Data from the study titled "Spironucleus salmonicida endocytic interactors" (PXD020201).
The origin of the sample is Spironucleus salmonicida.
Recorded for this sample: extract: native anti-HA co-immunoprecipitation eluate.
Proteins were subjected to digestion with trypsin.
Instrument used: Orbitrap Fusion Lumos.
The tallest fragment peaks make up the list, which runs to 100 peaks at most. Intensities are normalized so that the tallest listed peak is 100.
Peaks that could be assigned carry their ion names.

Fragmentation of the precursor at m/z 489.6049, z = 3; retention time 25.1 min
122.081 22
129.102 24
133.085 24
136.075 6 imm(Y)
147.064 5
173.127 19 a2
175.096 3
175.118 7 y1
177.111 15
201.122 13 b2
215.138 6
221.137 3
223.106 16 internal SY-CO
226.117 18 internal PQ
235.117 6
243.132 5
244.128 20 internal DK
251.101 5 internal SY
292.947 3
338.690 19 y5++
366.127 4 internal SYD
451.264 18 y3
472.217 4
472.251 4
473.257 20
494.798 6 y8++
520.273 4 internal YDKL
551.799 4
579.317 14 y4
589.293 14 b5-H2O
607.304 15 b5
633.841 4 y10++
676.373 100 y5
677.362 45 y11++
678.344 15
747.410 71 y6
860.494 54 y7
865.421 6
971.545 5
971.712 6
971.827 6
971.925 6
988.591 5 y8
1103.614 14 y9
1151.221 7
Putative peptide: ISYDKLAPQLYR
Assignment confidence: high, 99%
Monoisotopic mass: 1465.7929 Da | Error: -0.0 ppm | Bonds covered: 10 of 11 | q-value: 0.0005 | Order taken from the database: L10-Y11